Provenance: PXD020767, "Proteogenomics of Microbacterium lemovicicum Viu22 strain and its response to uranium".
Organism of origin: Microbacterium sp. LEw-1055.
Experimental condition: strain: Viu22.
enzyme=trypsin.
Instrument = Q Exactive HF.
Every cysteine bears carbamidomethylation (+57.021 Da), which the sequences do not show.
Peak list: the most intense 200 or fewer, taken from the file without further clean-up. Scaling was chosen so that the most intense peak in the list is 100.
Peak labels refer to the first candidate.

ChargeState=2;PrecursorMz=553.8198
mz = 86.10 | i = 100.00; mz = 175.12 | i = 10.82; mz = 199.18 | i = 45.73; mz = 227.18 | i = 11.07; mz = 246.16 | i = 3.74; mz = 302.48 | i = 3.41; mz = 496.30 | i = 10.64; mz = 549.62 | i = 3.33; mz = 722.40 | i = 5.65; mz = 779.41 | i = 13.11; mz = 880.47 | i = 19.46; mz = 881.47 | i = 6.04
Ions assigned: y1 = 175.12, y2 = 246.16, y4 = 496.30, y6 = 722.40, y8 = 880.47, b2 = 227.18, a2 = 199.18, imm(L/I) = 86.10, y8 M+1 = 881.47
Proposed sequence: IITGPEIHAR
Assignment confidence: 99%
Next best: nothing close
Modifications: none
Chemical formula: C49H83N15O14
Bonds covered: 5 of 9
Precursor neutral mass: 1105.625 Da